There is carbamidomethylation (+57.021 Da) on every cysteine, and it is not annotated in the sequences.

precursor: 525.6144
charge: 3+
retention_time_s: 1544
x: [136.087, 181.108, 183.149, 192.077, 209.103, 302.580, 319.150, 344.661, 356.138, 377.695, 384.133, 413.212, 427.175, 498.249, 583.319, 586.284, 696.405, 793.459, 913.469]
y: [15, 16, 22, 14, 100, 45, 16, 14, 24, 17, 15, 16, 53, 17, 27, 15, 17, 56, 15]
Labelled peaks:
y3 413.212
y5 583.319
y6 696.405
y7 793.459
b2 209.103
a2 181.108
Call: AHSDKSGVPLVAHEK (probable, 90%)
Elemental formula: C68H111N21O22
Mass error: +0.1 ppm
Cleavages seen: 5 of 14
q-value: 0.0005
Source protein: glycine--tRNA ligase (KK1_019705, A0A151TDH7)
Protein's organism: Cajanus cajan

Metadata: Source species: Cajanus cajan. Experimental condition: material: leaf. Proteins were cut into peptides with trypsin. The instrument was Q Exactive HF.